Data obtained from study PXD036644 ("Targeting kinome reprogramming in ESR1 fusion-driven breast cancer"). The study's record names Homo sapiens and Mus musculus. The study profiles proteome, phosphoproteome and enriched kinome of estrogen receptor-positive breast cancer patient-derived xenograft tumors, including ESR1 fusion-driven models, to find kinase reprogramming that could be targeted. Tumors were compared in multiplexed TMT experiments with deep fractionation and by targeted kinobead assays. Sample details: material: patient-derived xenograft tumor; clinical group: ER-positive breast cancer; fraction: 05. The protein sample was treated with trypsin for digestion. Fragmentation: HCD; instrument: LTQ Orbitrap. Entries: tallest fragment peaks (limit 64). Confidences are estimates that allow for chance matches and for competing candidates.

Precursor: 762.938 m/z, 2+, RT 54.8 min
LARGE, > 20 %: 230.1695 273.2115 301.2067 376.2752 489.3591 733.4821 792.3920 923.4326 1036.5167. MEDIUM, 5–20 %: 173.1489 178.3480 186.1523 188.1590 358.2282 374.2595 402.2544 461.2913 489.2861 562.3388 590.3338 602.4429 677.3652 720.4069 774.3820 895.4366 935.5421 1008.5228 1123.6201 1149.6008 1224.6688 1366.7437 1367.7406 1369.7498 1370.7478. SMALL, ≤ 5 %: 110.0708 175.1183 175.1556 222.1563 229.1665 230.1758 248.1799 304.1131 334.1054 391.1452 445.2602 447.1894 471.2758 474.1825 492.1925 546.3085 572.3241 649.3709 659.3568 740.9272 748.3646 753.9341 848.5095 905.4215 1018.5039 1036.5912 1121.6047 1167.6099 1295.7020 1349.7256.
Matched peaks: {"y1 +K[TMT6plex]": 376.28, "y2 +L": 489.36, "y3 +L": 602.44, "y4 +M": 733.48, "y5 +D": 848.51, "y6 +S": 935.54, "y7 +T": 1036.59, "y8 +S": 1123.62, "y9 +T": 1224.67, "b1 +[TMT6plex]-A": 301.21, "b2 +T": 402.25, "b3 +S": 489.29, "b4 +T": 590.33, "b5 +S": 677.37, "b6 +D": 792.39, "b7 +M": 923.43, "b8 +L": 1036.52, "b9 +L": 1149.60, "b3-H2O": 471.28, "b4-H2O": 572.32, "b5-H2O": 659.36, "b6-H2O": 774.38, "b7-H2O": 905.42, "b8-H2O": 1018.50, "a1": 273.21, "a2": 374.26, "a3": 461.29, "a4": 562.34, "a5": 649.37, "a7": 895.44, "a8": 1008.52, "a9": 1121.60, "prec-H2O^2": 753.93, "TSD internal": 304.11, "SDM internal": 334.11, "STSD internal": 391.15, "SDML internal": 447.19, "cleaved tag": 230.17}
Leading candidate: [TMT6plex]-ATSTSDMLLK[TMT6plex] [firm, 99%]
PTMs: a TMT 6/10/11-plex tag on the N-terminus and a TMT 6/10/11-plex tag on K10
Molecular formula: C60[13C]8H119N13[15N]2O21S
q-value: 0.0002
Protein match: Pre-mRNA-splicing factor RBM22 (RBM22, Q9NW64)
Protein positions: 140-149
Taxon: Homo sapiens
Residues whose order the peaks leave open: none